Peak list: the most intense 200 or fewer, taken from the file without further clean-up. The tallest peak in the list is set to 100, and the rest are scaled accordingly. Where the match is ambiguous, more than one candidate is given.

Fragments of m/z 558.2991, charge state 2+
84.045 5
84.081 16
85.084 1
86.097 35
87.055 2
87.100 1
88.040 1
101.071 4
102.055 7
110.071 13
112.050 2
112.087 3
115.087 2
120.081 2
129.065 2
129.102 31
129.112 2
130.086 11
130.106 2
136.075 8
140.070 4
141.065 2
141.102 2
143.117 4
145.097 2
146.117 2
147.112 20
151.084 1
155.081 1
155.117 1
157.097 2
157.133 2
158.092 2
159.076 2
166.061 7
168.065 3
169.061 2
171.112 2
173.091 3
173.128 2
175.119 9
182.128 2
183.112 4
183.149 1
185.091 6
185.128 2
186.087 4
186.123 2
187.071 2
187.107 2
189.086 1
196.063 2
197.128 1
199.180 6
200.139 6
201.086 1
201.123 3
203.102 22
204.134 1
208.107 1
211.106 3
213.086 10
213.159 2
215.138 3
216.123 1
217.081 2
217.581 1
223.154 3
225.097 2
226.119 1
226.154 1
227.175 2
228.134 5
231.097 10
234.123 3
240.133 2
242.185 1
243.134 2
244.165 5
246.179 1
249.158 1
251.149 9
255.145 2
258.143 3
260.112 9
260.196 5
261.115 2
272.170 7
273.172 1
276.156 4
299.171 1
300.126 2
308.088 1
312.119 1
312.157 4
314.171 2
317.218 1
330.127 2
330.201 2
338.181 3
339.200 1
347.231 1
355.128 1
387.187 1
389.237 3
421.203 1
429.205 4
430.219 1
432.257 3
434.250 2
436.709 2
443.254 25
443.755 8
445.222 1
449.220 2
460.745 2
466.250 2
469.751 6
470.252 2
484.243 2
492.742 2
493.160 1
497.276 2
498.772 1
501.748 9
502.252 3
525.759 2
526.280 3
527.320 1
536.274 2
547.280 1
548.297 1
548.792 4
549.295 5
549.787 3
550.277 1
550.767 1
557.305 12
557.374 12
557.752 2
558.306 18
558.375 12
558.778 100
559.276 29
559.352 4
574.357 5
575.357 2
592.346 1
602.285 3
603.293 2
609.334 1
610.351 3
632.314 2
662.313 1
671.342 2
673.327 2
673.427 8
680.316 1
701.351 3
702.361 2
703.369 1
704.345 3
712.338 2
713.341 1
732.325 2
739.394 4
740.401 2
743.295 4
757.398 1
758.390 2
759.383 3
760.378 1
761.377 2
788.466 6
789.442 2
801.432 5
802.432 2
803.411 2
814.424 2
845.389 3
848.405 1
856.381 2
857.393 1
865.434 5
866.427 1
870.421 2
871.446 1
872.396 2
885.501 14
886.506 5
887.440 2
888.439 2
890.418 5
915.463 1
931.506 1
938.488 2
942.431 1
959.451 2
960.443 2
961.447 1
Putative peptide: TEPDVGKLEK
Confidence: 99%
PTMs: none
Elemental formula: C48H82N12O18
Calculated mass: 1114.5870 Da
Backbone bonds with an ion: 6 of 9
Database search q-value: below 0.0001
Order taken from the database: T1-E2, P3-D4, G6-K7
Peak identities: 86.097 = imm L/I, 129.102 = y1-H2O, 443.254 = y8^2+, 203.102 = a2, 147.112 = y1, 84.081 = imm K-NH3, 885.501 = y8, 130.086 = y1-NH3, 213.086 = b2-H2O, 231.097 = b2, 673.427 = y6, 443.755 = y8^2+ isotope, 102.055 = imm E, 574.357 = y5, 549.295 = precursor-H2O^2+, 84.045 = imm E-H2O, 886.506 = y8 isotope, 312.157 = int(PDV), 276.156 = y2, 389.237 = y3, 258.143 = y2-H2O, 549.787 = precursor-NH3^2+, 610.351 = int(PDVGKL), 434.250 = y8-H2O^2+, 575.357 = y5 isotope, 130.106 = y1-H2O isotope, 87.100 = imm L/I isotope, 88.040 = imm D, 498.772 = y9-H2O^2+, 85.084 = imm K-NH3 isotope
Looks chimeric with: IHSEM(+15.99)ELIK, 2+, precursor 558.29. Ions: 251.149 = b2, 260.196 = y2, 338.181 = b3, 743.295 = b6, 856.381 = b7, 865.434 = y7

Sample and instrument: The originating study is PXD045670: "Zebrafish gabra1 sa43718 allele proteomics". Biological source: Danio rerio. Proteomics of whole brain homogenates from zebrafish larvae carrying the gabra1 sa43718 nonsense allele compared with wildtype siblings. Pools of nine brains per genotype with two biological replicates were analysed to find proteins with abnormal expression after loss of gabra1 function. The sample: material: whole brain homogenate. Digestion: trypsin. Mass spectrometer used: Q Exactive.